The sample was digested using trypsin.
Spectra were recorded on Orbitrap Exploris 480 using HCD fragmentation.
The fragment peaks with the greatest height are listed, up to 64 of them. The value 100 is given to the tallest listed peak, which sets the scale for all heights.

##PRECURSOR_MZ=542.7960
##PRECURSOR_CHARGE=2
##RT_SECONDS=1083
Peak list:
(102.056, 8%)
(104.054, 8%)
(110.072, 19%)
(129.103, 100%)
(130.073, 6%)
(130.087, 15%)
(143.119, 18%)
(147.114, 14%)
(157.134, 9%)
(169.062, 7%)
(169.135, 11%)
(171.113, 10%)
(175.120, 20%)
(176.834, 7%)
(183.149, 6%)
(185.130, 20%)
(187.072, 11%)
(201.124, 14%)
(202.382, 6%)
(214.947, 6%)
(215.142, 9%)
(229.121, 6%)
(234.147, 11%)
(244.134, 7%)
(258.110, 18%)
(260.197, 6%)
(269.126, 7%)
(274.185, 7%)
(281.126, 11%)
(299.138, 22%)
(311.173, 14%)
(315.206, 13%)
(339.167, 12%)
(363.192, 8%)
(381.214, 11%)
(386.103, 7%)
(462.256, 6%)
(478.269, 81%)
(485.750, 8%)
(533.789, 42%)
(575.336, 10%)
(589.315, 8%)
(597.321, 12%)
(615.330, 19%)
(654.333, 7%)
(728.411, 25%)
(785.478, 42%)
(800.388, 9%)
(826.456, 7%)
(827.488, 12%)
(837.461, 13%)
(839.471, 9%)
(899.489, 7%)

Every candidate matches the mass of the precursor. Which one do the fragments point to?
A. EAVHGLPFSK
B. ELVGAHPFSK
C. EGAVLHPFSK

Option C.

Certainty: secure
Fragment ions: 129.103 [y1-18]; 478.269 [y4]; 533.789 [prec-18^2]; 728.411 [y6]; 110.072 [immonium H]; 615.330 [y5]; 143.119 [internal-AV-28]; 258.110 [b3]; 130.087 [y1-17]; 147.114 [y1]; 339.167 [b4-18]; 827.488 [y7]; 597.321 [y5-18]; 381.214 [y3]; 234.147 [y2]; 187.072 [b2]; 171.113 [internal-AV]; 102.056 [a1]; 589.315 [b6-18]; 169.062 [b2-18]